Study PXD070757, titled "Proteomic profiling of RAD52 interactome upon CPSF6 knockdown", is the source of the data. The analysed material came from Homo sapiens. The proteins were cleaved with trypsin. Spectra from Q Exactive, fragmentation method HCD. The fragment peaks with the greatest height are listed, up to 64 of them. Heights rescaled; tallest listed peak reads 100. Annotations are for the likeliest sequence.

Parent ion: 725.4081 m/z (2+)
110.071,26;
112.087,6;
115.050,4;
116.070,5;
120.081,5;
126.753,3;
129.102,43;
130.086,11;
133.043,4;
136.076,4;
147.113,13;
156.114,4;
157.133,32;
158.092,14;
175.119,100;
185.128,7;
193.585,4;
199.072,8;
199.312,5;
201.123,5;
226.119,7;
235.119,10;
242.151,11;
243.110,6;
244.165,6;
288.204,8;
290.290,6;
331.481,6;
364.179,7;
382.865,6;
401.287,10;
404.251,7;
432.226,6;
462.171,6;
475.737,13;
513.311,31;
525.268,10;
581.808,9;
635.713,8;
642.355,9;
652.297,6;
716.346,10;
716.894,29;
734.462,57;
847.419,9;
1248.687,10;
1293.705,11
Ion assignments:
110.07 → immonium H
112.09 → immonium R-NH3
115.05 → int GG
133.04 → immonium C(cam)
157.13 → a2
158.09 → y1-NH3
175.12 → y1
185.13 → b2
235.12 → int PH
242.15 → b3
288.20 → y2
401.29 → y3
475.74 → b9(2+)
525.27 → b10(2+)
581.81 → b11(2+)
716.35 → b7
716.89 → parent-NH3(2+)
734.46 → y6
ID: ALGGC[Carbamidomethyl]TRPHVILR [high]
Elemental formula: C62H108N22O16S | Theoretical neutral mass: 1448.8034 Da | Precursor error: -1.2 ppm | Share of listed intensity explained: 58% | Bonds covered: 7 of 12 | From protein: tRNA (34-2'-O)-methyltransferase regulator WDR6 (WDR6, Q9NNW5) | Position in protein: 684-696 | Organism: Homo sapiens | Precursor neutral mass: 1448.802 Da